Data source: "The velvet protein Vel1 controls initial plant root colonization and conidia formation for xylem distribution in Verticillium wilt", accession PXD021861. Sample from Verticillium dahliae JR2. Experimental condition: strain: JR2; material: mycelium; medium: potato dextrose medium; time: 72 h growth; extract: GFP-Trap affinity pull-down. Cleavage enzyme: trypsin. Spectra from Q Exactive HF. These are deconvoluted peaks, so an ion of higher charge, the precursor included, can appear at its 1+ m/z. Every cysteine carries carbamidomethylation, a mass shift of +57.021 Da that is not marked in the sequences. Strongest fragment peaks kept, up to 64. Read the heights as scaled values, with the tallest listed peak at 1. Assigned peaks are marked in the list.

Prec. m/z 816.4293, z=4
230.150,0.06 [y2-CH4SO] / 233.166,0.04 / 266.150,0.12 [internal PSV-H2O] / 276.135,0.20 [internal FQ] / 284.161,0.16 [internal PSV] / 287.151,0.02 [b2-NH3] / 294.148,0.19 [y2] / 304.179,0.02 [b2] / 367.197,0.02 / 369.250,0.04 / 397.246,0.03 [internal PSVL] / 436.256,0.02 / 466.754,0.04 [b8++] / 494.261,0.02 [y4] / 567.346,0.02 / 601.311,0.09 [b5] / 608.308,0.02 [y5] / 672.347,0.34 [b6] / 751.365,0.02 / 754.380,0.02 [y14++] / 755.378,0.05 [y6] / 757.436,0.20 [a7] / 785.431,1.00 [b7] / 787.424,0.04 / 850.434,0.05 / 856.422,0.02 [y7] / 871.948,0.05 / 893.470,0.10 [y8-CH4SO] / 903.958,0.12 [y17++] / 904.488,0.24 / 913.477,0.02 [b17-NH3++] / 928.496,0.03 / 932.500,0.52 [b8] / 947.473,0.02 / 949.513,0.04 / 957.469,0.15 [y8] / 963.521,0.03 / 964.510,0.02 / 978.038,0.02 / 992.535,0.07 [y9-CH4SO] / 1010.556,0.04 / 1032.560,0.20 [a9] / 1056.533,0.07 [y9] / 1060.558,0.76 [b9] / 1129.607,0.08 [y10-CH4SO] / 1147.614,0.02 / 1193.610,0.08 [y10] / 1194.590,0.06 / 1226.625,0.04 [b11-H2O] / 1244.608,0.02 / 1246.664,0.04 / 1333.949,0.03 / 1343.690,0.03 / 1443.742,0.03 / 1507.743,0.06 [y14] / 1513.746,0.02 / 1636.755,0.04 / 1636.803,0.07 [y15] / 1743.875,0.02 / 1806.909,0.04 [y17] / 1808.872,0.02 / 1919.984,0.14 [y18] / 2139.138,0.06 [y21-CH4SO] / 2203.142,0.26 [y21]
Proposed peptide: FRAPEALFQPSVLGLESGGIHVTTFNSIM[+15.9949]K, probability 99%
Modifications: oxidation on M29; Formula: C148H232N38O43S; Calculated monoisotopic mass: 3261.6856 Da; Precursor error: +0.8 ppm; Intensity explained: 84%; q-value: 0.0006; Precursor neutral mass: 3261.688 Da; Residues whose order the peaks leave open: F1-R2, A3-E5, P10-V12, G14-L15, S17-I20, S27-I28, M29-K30